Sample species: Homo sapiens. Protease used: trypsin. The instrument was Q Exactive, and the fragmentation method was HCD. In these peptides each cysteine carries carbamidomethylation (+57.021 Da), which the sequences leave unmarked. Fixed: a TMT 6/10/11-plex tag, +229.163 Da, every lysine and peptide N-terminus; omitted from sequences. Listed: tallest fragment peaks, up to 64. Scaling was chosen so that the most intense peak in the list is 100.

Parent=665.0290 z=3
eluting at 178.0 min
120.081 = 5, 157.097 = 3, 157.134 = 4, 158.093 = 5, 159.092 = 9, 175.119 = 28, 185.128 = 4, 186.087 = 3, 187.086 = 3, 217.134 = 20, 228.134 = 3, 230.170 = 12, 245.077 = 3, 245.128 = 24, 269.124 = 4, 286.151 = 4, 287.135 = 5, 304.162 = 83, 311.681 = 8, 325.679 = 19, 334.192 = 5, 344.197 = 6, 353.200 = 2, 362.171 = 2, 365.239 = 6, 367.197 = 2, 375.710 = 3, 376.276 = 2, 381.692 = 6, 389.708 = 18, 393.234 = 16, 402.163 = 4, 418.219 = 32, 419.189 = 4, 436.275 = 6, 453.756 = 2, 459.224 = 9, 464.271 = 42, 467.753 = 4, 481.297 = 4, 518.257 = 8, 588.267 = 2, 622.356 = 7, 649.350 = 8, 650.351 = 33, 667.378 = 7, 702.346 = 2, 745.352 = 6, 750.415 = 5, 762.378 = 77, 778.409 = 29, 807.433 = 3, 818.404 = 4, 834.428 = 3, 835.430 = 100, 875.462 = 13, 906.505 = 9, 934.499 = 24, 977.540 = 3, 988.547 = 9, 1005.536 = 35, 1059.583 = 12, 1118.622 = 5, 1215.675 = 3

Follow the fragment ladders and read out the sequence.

Neutral mass 1992.065 Da (precursor m/z 665.0290, 3+).

Here is the y series, read from the C-terminus and starting from water plus a proton (19.018):
y1 175.119: +156.101 = R
y2 304.162: +129.043 = E
y3 419.189: +115.027 = D
y4 518.257: +99.068 = V
y6 762.378: +244.121 = a gap that may be F + P, or L/I + M (this step gives no order)
y7 875.462: +113.084 = L/I
y8 988.547: +113.085 = L/I
y9 1059.583: +71.036 = A
y? 1215.675: +156.092 = a gap that may be R, or G + V (this step gives no order)
Difference between MH+ and the last y ion: 777.40 = an unassigned stretch

b ions, from the N-terminus, starting at a proton (1.007):
b1 393.234: +392.227 = Y with the terminal +229.16
b2 464.271: +71.037 = A
b3 650.351: +186.080 = W
b4 778.409: +128.058 = Q
b5 835.430: +57.021 = G
b6 934.499: +99.069 = V
b7 1005.536: +71.037 = A
b8 1118.622: +113.086 = L/I

The steps fix YAWQGVALL[244.121]VDER, where a mass stands for residues that they leave open. I and L are not distinguished.

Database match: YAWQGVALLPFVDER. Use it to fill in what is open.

PF weighs 244.121, for the gap of 244.121.
Calculated mass 1992.067 Da; observed 1992.065 Da.

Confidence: 99%
What each peak is:
120.08	immonium F
157.10	int(GV)
157.13	int(AL-CO)
158.09	y1-NH3
159.09	immonium W
175.12	y1
185.13	int(AL)
186.09	int(QG)
217.13	int(PF-CO)
228.13	int(GVA)
230.17	intact tag
245.08	int(DE)
245.13	int(PF)
286.15	y2-H2O
287.14	y2-NH3
304.16	y2
344.20	int(PFV)
362.17	int(FVD)
365.24	a1
381.69	y6++
393.23	b1
402.16	y3-NH3
419.19	y3
436.28	a2
459.22	int(PFVD)
464.27	b2
518.26	y4
588.27	int(PFVDE)
622.36	a3
650.35	b3
745.35	y6-NH3
750.42	a4
762.38	y6
778.41	b4
807.43	a5
818.40	b5-NH3
835.43	b5
875.46	y7
906.51	a6
934.50	b6
977.54	a7
988.55	y8
1005.54	b7
1059.58	y9
1118.62	b8
1215.68	y11